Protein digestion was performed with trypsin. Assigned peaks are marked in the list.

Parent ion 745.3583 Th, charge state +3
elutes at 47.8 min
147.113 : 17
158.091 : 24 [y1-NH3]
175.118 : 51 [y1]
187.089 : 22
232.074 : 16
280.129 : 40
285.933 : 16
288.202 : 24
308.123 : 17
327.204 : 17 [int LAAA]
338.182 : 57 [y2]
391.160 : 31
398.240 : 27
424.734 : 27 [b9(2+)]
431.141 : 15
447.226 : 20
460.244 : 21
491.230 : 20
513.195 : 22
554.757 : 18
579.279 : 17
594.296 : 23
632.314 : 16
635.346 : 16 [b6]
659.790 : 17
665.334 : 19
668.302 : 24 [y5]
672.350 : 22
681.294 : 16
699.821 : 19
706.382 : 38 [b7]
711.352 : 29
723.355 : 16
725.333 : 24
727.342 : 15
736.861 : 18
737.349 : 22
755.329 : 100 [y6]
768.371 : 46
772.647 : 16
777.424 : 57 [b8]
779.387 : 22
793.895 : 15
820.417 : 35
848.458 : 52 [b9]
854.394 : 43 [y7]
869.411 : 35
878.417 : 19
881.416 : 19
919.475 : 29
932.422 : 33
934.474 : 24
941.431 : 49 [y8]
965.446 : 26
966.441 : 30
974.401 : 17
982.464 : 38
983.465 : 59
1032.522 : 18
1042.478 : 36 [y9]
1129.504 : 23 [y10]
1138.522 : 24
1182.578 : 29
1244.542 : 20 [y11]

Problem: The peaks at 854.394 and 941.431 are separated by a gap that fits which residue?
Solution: Observed 87.037, residue mass 87.032, matched to serine (S).

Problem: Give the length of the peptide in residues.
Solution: It has 22 residues.

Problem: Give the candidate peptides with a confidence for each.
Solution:
* VVHDLAAAAAADSTSVSSQDYR (prob. 99%)

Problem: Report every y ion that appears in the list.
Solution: y1, y2, y5, y6, y7, y8, y9, y10 and y11.